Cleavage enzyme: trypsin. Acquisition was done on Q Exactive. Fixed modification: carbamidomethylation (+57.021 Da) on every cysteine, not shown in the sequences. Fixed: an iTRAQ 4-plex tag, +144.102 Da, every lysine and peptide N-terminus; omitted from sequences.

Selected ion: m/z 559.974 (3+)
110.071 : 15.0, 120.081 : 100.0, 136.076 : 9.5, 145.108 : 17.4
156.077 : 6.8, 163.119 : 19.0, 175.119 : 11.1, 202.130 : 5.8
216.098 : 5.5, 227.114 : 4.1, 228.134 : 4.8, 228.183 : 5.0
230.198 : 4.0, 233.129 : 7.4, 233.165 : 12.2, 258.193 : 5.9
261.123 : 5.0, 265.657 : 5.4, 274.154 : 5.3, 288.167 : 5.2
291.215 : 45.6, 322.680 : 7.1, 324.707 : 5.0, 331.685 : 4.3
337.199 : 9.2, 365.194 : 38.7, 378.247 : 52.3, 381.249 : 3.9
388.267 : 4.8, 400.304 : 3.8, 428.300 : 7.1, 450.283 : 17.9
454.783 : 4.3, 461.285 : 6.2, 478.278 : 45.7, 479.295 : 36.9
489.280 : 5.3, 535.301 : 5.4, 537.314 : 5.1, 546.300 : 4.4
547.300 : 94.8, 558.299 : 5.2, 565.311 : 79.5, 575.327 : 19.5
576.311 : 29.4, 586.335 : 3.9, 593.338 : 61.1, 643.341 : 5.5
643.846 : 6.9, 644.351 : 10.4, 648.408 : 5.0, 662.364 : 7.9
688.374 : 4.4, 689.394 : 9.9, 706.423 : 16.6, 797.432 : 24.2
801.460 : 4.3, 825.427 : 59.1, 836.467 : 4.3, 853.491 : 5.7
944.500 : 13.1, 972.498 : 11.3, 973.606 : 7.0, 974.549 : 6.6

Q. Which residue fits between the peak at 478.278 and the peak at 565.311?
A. The observed gap, 87.033, agrees with the residue mass of serine (S), 87.032.

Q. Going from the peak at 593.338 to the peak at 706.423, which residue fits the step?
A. Spacing 113.085 -> leucine or isoleucine (L/I), residue mass 113.084.

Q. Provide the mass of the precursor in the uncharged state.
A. Using (m/z − 1.00728) × 3, the mass is 1676.900 Da.

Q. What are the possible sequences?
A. GYISPYFINTSK (confidence 99%)

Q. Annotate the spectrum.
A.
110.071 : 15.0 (?), 120.081 : 100.0 (immonium F), 136.076 : 9.5 (immonium Y), 145.108 : 17.4 (whole tag)
156.077 : 6.8 (?), 163.119 : 19.0 (?), 175.119 : 11.1 (?), 202.130 : 5.8 (b1)
216.098 : 5.5 (internal NT), 227.114 : 4.1 (?), 228.134 : 4.8 (internal IN), 228.183 : 5.0 (?)
230.198 : 4.0 (?), 233.129 : 7.4 (internal PY-CO), 233.165 : 12.2 (?), 258.193 : 5.9 (?)
261.123 : 5.0 (internal PY), 265.657 : 5.4 (?), 274.154 : 5.3 (?), 288.167 : 5.2 (y4-H2O++)
291.215 : 45.6 (y1), 322.680 : 7.1 (?), 324.707 : 5.0 (?), 331.685 : 4.3 (?)
337.199 : 9.2 (a2), 365.194 : 38.7 (b2), 378.247 : 52.3 (y2), 381.249 : 3.9 (?)
388.267 : 4.8 (?), 400.304 : 3.8 (?), 428.300 : 7.1 (?), 450.283 : 17.9 (a3)
454.783 : 4.3 (?), 461.285 : 6.2 (y3-H2O), 478.278 : 45.7 (b3), 479.295 : 36.9 (y3)
489.280 : 5.3 (?), 535.301 : 5.4 (?), 537.314 : 5.1 (a4), 546.300 : 4.4 (?)
547.300 : 94.8 (b4-H2O), 558.299 : 5.2 (?), 565.311 : 79.5 (b4), 575.327 : 19.5 (y4-H2O)
576.311 : 29.4 (y4-NH3), 586.335 : 3.9 (?), 593.338 : 61.1 (y4), 643.341 : 5.5 (?)
643.846 : 6.9 (?), 644.351 : 10.4 (b5-H2O), 648.408 : 5.0 (?), 662.364 : 7.9 (b5)
688.374 : 4.4 (?), 689.394 : 9.9 (y5-NH3), 706.423 : 16.6 (y5), 797.432 : 24.2 (a6)
801.460 : 4.3 (?), 825.427 : 59.1 (b6), 836.467 : 4.3 (y6-NH3), 853.491 : 5.7 (y6)
944.500 : 13.1 (a7), 972.498 : 11.3 (b7), 973.606 : 7.0 (?), 974.549 : 6.6 (?)

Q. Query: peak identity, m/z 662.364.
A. The ion observed at m/z 662.364 is b5. It represents the first 5 residues (GYISP), charge 1+.